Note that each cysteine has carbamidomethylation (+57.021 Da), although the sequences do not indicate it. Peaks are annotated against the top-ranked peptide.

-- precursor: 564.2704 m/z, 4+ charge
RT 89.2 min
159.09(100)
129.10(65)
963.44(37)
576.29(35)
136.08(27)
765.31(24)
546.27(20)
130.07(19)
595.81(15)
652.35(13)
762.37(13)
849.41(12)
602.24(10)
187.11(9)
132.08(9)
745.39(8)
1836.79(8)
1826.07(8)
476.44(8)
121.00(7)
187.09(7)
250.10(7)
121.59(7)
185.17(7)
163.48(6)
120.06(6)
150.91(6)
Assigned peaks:
576.29 → y5
762.37 → y6
849.41 → y7
963.44 → y8
546.27 → y9^2
595.81 → y10^2
652.35 → y11^2
745.39 → y12^2
187.09 → b3^2
602.24 → b6
765.31 → b7
136.08 → immonium Y
159.09 → immonium W
Proposed peptide: DEKGGDYWLVKNSWGRTWG 99%
Chemical formula: C103H144N28O30
Monoisotopic mass: 2253.0603 Da
Share of listed intensity explained: 65%
Bond coverage: 10 of 18
From protein: Cathepsin L-like (LOC113506377, A0A7E5WWZ6)
Species: Trichoplusia ni

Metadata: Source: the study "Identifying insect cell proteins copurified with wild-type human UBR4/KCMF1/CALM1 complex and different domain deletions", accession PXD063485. Biological source: Trichoplusia ni. Sample conditions: strain: High Five cells; material: purified recombinant human UBR4/KCMF1/CALM1 complex with copurified insect proteins; extract: HisTrap affinity and size-exclusion purification. Proteins were proteolysed with Asp-N. Instrument: Orbitrap Exploris 480, HCD.